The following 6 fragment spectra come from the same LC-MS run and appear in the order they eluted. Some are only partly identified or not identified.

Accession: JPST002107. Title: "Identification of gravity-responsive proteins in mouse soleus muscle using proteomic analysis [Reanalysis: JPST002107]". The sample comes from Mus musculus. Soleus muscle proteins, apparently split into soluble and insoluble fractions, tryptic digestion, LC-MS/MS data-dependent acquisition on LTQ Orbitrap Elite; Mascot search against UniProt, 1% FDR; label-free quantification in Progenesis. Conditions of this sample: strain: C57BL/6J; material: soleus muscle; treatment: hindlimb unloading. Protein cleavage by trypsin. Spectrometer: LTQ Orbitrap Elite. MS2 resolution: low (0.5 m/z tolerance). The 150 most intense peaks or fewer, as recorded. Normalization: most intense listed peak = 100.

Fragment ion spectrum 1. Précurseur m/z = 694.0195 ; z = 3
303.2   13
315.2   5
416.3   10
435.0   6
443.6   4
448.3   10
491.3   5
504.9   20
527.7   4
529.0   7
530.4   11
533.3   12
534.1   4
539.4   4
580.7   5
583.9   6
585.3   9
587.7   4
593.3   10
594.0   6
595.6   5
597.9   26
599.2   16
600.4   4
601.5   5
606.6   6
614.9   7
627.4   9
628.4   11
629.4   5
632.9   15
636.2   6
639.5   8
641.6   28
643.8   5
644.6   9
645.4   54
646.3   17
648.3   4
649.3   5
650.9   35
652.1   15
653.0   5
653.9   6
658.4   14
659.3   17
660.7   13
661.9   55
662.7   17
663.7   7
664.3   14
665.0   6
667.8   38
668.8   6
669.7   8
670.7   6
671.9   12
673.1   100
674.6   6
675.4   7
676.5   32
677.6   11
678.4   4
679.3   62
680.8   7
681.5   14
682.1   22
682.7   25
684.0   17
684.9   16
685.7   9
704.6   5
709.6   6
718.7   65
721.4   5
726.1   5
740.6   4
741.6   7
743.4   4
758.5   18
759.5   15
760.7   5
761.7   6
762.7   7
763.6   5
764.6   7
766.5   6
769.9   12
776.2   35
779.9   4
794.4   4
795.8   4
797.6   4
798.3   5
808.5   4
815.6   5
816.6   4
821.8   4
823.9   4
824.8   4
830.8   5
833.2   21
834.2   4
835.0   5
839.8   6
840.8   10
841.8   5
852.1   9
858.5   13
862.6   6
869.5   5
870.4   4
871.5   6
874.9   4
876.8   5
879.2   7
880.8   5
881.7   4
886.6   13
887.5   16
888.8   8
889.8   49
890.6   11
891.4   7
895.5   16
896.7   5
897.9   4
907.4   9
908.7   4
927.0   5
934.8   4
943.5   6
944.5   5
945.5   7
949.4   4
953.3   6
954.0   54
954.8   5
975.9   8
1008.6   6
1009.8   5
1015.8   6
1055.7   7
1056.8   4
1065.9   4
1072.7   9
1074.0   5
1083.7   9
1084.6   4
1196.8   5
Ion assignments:
y(2) +QR	303.2
y(3) +L	416.3
y(4) +N	530.4
y(5) +D	645.4
y(6) +I	758.5
y(7) +Q	886.6
y(9) +GE	1072.7
b(7)	766.5
b(8) +E	895.5
b(8)^2	448.3
b(9) +L	1008.6
b(9)^2	504.9
b(10)^2 +G	533.3
b(11)^2 +E	597.9
b(12)^2 +Q	661.9
b(13)^2 +I	718.7
b(14)^2 +D	776.2
b(15)^2 +N	833.2
b(16)^2 +L	889.8
b(17)^2 +Q	954.0
y(5)-18	627.4
y(5)-17	628.4
y(10)^2 or b(16)^3	593.3
y(5)-17 M+1	629.4
y(5) M+1	646.3
Potential peptides:
1) KH(+57.02)ADSVAELGEQIDNLQR: very low, 20%
2) (+57.02)-KHADSVAELGEQIDNLQR: very low, 20%
3) K(+57.02)HADSVAELGEQIDNLQR: very low, 15%
4) KHAD(+57.02)SVAELGEQIDNLQR: very low, 10%
5) something else: very low, 35%
Positional isomers that this scan does not fully resolve.

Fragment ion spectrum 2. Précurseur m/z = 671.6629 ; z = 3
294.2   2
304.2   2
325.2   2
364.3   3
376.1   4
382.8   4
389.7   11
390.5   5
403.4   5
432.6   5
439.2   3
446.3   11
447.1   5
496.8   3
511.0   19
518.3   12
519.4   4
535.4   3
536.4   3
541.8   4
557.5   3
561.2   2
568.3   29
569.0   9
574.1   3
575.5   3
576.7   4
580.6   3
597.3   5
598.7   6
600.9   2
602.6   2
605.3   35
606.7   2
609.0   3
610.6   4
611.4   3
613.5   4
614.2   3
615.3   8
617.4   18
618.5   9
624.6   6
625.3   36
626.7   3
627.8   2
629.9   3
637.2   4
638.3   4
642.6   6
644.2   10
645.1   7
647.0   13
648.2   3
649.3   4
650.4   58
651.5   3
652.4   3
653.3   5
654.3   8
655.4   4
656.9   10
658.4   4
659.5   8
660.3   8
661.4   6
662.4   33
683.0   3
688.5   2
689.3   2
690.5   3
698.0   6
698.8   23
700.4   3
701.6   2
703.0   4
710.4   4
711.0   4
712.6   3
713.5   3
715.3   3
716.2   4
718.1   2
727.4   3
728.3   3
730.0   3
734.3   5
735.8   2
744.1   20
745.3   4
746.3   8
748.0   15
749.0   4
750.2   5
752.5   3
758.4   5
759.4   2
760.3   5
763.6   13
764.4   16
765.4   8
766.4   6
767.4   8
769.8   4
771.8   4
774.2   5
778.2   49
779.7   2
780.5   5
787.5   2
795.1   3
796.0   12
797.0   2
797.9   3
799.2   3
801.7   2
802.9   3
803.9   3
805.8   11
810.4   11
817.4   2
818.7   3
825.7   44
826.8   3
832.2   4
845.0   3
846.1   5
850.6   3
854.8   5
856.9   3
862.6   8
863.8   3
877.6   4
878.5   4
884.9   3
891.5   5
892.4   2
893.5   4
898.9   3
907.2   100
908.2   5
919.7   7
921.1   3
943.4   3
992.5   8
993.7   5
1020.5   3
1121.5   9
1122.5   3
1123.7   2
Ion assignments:
y(2) +ER	304.2
y(4) +DV	518.3
y(5) +V	617.4
y(6) +M(+15.99)	764.4
y(7) +L	877.6
y(8) +D	992.5
y(9) +E	1121.5
b(2) +HR	294.2
b(4) +LQ	535.4
b(5) +N(+0.98)	650.4
b(9)^2	569.0
b(10)^2 +L	625.3
b(11)^2 +M(+15.99)	698.8
b(13)^2 +VD	805.8
y(4) M+1	519.4
y(5) M+1	618.5
b(5) M+1	651.5
y(6) M+1	765.4
y(8) M+1	993.7
y(9) M+1	1122.5
Potential peptides:
1) HRLQN(+0.98)EIEDLM(+15.99)VDVER: medium, 75%
2) something else: very low, 25%

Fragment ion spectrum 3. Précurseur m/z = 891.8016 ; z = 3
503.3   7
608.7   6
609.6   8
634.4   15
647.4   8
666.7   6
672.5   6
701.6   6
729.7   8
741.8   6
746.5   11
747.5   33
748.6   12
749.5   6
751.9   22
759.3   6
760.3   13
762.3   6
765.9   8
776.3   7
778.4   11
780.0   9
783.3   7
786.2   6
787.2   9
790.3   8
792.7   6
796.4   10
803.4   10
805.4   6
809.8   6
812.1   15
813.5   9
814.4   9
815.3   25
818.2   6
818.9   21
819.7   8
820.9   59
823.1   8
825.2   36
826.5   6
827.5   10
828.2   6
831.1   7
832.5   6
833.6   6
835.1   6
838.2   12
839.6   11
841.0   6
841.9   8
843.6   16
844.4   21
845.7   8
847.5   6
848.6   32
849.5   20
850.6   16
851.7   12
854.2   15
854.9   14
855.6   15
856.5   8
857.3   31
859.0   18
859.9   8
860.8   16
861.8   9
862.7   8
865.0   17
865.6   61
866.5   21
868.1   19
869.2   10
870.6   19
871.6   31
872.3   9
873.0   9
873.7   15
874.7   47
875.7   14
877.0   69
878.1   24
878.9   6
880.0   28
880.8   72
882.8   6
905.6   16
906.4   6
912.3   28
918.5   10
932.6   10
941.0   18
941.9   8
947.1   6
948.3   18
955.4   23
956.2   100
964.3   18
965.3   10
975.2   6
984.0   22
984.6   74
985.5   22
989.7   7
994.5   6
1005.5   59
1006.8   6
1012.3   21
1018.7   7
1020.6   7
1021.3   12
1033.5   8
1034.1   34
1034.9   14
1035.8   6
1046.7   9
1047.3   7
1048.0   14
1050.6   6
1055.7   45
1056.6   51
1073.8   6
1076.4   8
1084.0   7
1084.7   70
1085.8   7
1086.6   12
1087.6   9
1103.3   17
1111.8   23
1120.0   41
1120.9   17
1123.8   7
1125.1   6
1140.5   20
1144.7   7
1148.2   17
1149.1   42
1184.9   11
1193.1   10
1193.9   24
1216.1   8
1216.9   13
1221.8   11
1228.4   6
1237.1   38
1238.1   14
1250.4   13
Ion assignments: nothing assigned
Potential peptides: no reliable match

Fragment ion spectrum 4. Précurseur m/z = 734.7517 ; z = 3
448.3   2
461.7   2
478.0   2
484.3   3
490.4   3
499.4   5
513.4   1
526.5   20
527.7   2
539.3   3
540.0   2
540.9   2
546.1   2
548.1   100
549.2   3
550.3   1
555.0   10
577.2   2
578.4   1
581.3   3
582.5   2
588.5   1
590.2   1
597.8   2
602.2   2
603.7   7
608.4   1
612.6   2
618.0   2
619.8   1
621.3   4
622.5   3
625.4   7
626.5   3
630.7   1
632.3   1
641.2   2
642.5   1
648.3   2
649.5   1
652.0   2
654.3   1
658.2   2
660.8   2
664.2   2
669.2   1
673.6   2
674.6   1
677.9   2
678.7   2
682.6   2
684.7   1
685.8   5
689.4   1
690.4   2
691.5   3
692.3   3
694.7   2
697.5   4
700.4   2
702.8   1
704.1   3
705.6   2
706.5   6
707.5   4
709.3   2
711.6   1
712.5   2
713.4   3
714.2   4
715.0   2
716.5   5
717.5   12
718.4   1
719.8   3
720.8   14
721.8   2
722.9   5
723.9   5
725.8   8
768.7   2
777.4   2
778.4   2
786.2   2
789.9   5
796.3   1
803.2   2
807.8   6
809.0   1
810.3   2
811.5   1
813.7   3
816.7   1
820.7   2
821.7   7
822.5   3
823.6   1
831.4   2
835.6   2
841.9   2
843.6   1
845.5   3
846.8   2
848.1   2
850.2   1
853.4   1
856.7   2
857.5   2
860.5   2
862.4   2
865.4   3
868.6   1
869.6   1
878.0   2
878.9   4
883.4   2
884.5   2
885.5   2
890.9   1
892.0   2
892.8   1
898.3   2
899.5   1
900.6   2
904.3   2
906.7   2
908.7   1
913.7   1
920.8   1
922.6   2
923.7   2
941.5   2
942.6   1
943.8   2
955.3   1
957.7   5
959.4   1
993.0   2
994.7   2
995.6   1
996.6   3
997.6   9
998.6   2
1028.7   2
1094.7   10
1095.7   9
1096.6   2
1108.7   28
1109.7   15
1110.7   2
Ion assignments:
y(7)	900.6
y(8) +P	997.6
y(9) +P	1094.7
y(9)^2	548.1
b(5)	625.4
b(8) +PVT	922.6
b(10) +GE	1108.7
b(10)^2	555.0
b(5) M+1	626.5
y(8) M+1	998.6
y(9) M+1	1095.7
b(10) M+1	1109.7
Potential peptides:
1) LRLEIPVTGEPPPK(+43.01)AIWSR: fairly high, 85%
2) something else: very low, 15%
Modifications: carbamylation on K14 | Bonds covered: 5 of 18 | Order not fixed by the main ion series: L1-I5, P6-T8, G9-E10, P13-R19

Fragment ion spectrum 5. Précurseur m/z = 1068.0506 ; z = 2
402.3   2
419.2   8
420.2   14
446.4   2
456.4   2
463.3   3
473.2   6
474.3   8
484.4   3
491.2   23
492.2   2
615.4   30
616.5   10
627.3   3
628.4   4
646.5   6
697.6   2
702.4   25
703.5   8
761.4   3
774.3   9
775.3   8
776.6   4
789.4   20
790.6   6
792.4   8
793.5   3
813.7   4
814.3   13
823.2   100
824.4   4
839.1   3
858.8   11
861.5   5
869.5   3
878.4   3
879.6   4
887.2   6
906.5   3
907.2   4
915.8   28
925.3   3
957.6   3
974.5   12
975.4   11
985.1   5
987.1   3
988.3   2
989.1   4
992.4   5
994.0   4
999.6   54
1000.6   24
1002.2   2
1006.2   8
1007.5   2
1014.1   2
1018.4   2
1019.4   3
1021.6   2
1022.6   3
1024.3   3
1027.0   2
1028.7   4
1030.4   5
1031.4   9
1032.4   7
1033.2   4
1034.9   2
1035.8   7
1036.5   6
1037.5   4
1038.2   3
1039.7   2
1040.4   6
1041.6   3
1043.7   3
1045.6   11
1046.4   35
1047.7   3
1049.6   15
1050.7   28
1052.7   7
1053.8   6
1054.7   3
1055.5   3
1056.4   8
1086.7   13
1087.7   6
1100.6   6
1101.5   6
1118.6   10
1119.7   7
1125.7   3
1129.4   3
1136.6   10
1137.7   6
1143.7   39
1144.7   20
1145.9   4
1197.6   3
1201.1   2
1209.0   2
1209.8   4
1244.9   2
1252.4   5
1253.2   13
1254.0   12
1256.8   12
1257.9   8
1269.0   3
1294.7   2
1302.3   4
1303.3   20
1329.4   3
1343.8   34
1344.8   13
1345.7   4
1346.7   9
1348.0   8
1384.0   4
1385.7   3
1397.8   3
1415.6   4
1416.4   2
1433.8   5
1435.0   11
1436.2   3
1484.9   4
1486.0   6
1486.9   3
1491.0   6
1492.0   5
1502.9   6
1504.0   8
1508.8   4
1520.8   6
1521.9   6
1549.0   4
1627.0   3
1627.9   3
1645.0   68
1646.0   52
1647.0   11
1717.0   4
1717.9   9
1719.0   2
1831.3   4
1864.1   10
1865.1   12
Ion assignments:
y(3) +FPR	419.2
y(5) +PV	615.4
y(6) +S	702.4
y(7) +S	789.4
y(9) +PL	999.6
y(10) +S	1086.7
y(11) +G	1143.7
y(12) +L	1256.8
y(13) +S	1343.8
y(16) +PGF	1645.0
y(16)^2	823.2
y(17)^2 +A	858.8
y(19)^2 +GG	915.8
b(4)	420.2
b(5) +A	491.2
b(8) +PGF	792.4
b(9) +S	879.6
b(10) +L	992.4
b(11) +G	1049.6
b(12) +S	1136.6
b(14) +PL	1346.7
b(15) +S	1433.8
b(16) +S	1520.8
b(18) +PV	1717.0
b(19) +F	1864.1
y(11)-18	1125.7
y(16)-18	1627.0
b(5)-18	473.2
b(7)-18	627.3
b(9)-18	861.5
b(10)-18	974.5
b(11)-18	1031.4
b(12)-18	1118.6
b(16)-18	1502.9
a(5)	463.3
a(11)	1021.6
b(8)-18 or y(15)^2	774.3
b(5) M+1	492.2
y(5) M+1	616.5
y(6) M+1	703.5
y(7) M+1	790.6
b(8) M+1	793.5
y(9) M+1	1000.6
b(11)-18 M+1	1032.4
y(10) M+1	1087.7
b(12)-18 M+1	1119.7
b(12) M+1	1137.7
y(11) M+1	1144.7
y(12) M+1	1257.9
y(13) M+1	1344.8
b(16) M+1	1521.9
y(16) M+1	1646.0
b(19) M+1	1865.1
Potential peptides:
1) (+57.02)-TFGGAPGFSLGSPLSSPVFPR: medium, 75%
2) something else: very low, 25%

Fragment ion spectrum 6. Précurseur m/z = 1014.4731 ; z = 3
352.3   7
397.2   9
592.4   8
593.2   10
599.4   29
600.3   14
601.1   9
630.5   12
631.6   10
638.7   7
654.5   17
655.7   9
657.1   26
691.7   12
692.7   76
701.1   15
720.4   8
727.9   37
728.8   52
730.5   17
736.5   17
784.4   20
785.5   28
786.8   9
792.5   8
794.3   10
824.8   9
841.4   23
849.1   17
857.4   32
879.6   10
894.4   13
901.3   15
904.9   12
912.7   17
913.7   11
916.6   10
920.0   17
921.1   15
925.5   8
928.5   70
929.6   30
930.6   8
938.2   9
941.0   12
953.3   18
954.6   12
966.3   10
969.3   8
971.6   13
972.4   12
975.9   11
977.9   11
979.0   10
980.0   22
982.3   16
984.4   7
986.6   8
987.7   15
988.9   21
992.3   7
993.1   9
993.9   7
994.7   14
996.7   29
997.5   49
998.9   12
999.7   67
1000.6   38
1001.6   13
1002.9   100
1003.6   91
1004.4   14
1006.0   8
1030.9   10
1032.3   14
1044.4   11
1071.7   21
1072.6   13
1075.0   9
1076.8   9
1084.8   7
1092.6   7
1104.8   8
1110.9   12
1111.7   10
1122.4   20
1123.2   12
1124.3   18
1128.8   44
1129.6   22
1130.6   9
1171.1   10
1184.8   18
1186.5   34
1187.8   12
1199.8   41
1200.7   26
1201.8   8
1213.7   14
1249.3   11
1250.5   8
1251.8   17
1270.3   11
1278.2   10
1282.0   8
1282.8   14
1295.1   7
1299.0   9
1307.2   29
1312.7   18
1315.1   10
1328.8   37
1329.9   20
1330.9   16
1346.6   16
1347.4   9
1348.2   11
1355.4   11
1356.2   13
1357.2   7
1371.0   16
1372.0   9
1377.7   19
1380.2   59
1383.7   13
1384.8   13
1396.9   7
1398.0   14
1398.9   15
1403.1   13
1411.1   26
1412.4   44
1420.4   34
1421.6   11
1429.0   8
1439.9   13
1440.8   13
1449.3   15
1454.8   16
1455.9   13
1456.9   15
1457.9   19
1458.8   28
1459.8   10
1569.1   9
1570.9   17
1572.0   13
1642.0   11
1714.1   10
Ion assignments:
y(5)	599.4
y(7) +LE	841.4
y(8) +S	928.5
y(9) +A	999.7
y(10) +E	1128.8
y(11) +A	1199.8
y(12) +E	1328.8
y(13) +E	1457.9
y(14) +L	1570.9
y(15) +A	1642.0
y(16)^2 +A	857.4
y(18)^2 +LQ	977.9
y(20)^2 +C(+57.02)E	1122.4
y(21)^2 +K	1186.5
y(23)^2 +QE	1315.1
b(11)^2	701.1
b(14) +ALE	1714.1
b(23)^2	1355.4
b(5)-17	654.5
b(10)-17	1312.7
b(11)-17	1383.7
b(12)-17	1454.8
b(22)-18^2	1282.0
y(5) M+1	600.3
y(8) M+1	929.6
y(9) M+1	1000.6
y(10) M+1	1129.6
y(11) M+1	1200.7
b(11)-17 M+1	1384.8
b(12)-17 M+1	1455.9
y(14) M+1	1572.0
Potential peptides:
1) QVE(+57.02)QEKC(+57.02)ELQAALEEAEASLEHEEGK: very low, 15%
2) QVE(+57.02)QEKC(+57.02)EIQAALEEAEASLEHEEGK: very low, 15%
3) QVEQE(+57.02)KC(+57.02)ELQAALEEAEASLEHEEGK: very low, 15%
4) (+57.02)-QVEQEKC(+57.02)ELQAALEEAEASLEHEEGK: very low, 15%
5) something else: low, 40%